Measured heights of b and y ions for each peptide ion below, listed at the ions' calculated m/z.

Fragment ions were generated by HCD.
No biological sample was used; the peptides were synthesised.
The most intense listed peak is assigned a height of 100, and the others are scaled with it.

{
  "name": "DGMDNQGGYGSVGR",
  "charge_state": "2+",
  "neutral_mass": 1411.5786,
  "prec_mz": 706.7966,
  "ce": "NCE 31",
  "mz_array": [173.056, 175.119, 232.140, 304.096, 331.209, 418.241, 419.123, 475.262, 533.166, 555.252, 620.772, 638.326, 661.225, 695.347, 718.246, 752.369, 775.268, 880.427, 938.331, 994.470, 1109.497, 1240.537],
  "intensity_array": [6, 13, 27, 10, 11, 10, 12, 30, 12, 1, 1, 16, 3, 25, 1, 100, 1, 21, 1, 19, 18, 1],
  "assignment": ["b_2+", "y_1+", "y_2+", "b_3+", "y_3+", "y_4+", "b_4+", "y_5+", "b_5+", "y_11++", "y_12++", "y_6+", "b_6+", "y_7+", "b_7+", "y_8+", "b_8+", "y_9+", "b_9+", "y_10+", "y_11+", "y_12+"]
}

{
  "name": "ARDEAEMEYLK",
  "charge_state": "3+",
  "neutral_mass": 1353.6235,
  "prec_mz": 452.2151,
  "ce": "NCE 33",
  "mz_array": [147.113, 228.146, 236.611, 260.197, 343.172, 423.260, 472.215, 543.252, 552.303, 672.295, 683.343, 812.386, 932.378],
  "intensity_array": [71, 6, 8, 35, 17, 26, 100, 69, 34, 56, 35, 7, 6],
  "assignment": ["y_1+", "b_2+", "b_4++", "y_2+", "b_3+", "y_3+", "b_4+", "b_5+", "y_4+", "b_6+", "y_5+", "y_6+", "b_8+"]
}

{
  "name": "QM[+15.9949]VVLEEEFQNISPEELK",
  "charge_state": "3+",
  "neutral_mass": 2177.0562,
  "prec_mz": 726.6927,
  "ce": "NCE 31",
  "mz_array": [147.113, 260.197, 308.171, 375.170, 474.238, 615.335, 702.367, 716.365, 796.378, 815.451, 845.407, 929.494, 974.450],
  "intensity_array": [100, 6, 6, 6, 4, 30, 52, 5, 7, 13, 14, 18, 9],
  "assignment": ["y_1+", "y_2+", "y_5++", "b_3+", "b_4+", "y_5+", "y_6+", "b_6+", "y_13++", "y_7+", "b_7+", "y_8+", "b_8+"]
}

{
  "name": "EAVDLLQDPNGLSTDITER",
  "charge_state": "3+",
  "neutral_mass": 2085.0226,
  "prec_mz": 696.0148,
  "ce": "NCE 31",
  "mz_array": [175.119, 201.087, 304.162, 405.209, 415.182, 496.256, 518.293, 528.266, 601.804, 633.320, 641.350, 659.318, 723.347, 769.409, 821.400, 836.431, 884.436, 934.484, 991.505, 1105.548, 1152.553, 1202.601, 1265.637, 1317.628, 1445.687, 1671.855],
  "intensity_array": [60, 52, 12, 24, 23, 3, 29, 11, 19, 29, 9, 11, 3, 4, 100, 1, 16, 14, 35, 9, 5, 12, 2, 6, 1, 3],
  "assignment": ["y_1+", "b_2+", "y_2+", "y_3+", "b_4+", "y_9++", "y_4+", "b_5+", "y_11++", "y_5+", "b_6+", "y_12++", "y_13++", "b_7+", "y_7+", "y_15++", "b_8+", "y_8+", "y_9+", "y_10+", "b_11+", "y_11+", "b_12+", "y_12+", "y_13+", "y_15+"]
}

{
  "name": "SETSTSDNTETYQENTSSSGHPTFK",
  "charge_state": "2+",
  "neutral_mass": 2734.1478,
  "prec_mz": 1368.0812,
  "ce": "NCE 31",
  "mz_array": [147.113, 217.082, 294.181, 318.130, 405.162, 492.282, 629.341, 686.362, 708.268, 773.394, 860.426, 923.359, 947.458, 1014.451, 1048.506, 1071.964, 1115.480, 1166.004, 1260.044, 1291.591, 1419.650, 1573.614, 1582.713, 1683.761, 1812.803, 1913.851],
  "intensity_array": [30, 29, 10, 8, 9, 100, 9, 23, 9, 10, 20, 3, 15, 3, 18, 7, 34, 9, 31, 19, 19, 11, 8, 25, 8, 12],
  "assignment": ["y_1+", "b_2+", "y_2+", "b_3+", "b_4+", "y_4+", "y_5+", "y_6+", "b_7+", "y_7+", "y_8+", "b_9+", "y_9+", "y_18++", "y_10+", "y_19++", "y_20++", "y_21++", "y_23++", "y_12+", "y_13+", "b_14+", "y_14+", "y_15+", "y_16+", "y_17+"]
}

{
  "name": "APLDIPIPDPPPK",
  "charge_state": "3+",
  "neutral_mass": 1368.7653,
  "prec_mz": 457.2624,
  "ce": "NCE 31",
  "mz_array": [147.113, 171.113, 219.639, 244.166, 282.181, 325.679, 341.218, 382.221, 397.208, 430.747, 438.271, 487.289, 510.292, 553.298, 607.345, 650.351, 720.429, 763.435, 860.488],
  "intensity_array": [12, 4, 4, 6, 2, 10, 21, 1, 10, 1, 100, 1, 39, 1, 11, 14, 9, 1, 1],
  "assignment": ["y_1+", "y_3++", "y_4++", "y_2+", "b_3+", "y_6++", "y_3+", "y_7++", "b_4+", "y_8++", "y_4+", "y_9++", "b_5+", "y_5+", "b_6+", "y_6+", "b_7+", "y_7+", "y_8+"]
}

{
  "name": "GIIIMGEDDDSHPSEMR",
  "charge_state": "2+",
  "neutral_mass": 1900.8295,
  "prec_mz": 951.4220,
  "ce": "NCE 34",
  "mz_array": [171.113, 175.119, 284.197, 306.159, 397.281, 522.234, 619.287, 687.765, 753.285, 756.346, 809.827, 843.378, 958.405, 1073.432, 1188.459, 1317.501, 1374.523, 1505.563, 1618.647],
  "intensity_array": [28, 23, 100, 18, 16, 8, 81, 5, 20, 16, 8, 56, 25, 20, 26, 12, 85, 72, 23],
  "assignment": ["b_2+", "y_1+", "b_3+", "y_2+", "b_4+", "y_4+", "y_5+", "y_12++", "y_13++", "y_6+", "y_14++", "y_7+", "y_8+", "y_9+", "y_10+", "y_11+", "y_12+", "y_13+", "y_14+"]
}

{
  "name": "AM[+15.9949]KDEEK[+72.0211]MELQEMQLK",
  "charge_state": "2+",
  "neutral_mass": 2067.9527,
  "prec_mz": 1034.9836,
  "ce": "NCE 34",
  "mz_array": [147.113, 260.197, 388.255, 462.202, 648.339, 776.397, 1018.524, 1149.564],
  "intensity_array": [48, 30, 24, 26, 34, 33, 100, 34],
  "assignment": ["y_1+", "y_2+", "y_3+", "b_4+", "y_5+", "y_6+", "y_8+", "y_9+"]
}

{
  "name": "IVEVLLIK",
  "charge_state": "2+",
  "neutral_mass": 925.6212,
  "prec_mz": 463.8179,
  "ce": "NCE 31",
  "mz_array": [147.113, 213.160, 260.197, 293.220, 342.202, 373.281, 407.276, 441.271, 486.365, 554.355, 585.433, 667.439, 714.476, 813.544],
  "intensity_array": [27, 39, 21, 1, 32, 17, 2, 7, 12, 10, 18, 2, 100, 38],
  "assignment": ["y_1+", "b_2+", "y_2+", "y_5++", "b_3+", "y_3+", "y_7++", "b_4+", "y_4+", "b_5+", "y_5+", "b_6+", "y_6+", "y_7+"]
}

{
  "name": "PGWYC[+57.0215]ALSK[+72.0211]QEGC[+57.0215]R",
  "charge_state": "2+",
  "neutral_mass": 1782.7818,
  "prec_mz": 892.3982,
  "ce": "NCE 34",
  "mz_array": [155.081, 175.119, 341.161, 504.224],
  "intensity_array": [34, 40, 100, 27],
  "assignment": ["b_2+", "y_1+", "b_3+", "b_4+"]
}

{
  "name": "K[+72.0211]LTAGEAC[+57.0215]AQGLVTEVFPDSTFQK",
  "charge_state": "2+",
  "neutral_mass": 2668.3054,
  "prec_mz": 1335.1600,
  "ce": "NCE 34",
  "mz_array": [147.113, 314.207, 415.255, 422.240, 610.320, 822.399, 969.468, 1068.536, 1298.626],
  "intensity_array": [17, 21, 30, 15, 30, 100, 56, 12, 28],
  "assignment": ["y_1+", "b_2+", "b_3+", "y_3+", "y_5+", "y_7+", "y_8+", "y_9+", "y_11+"]
}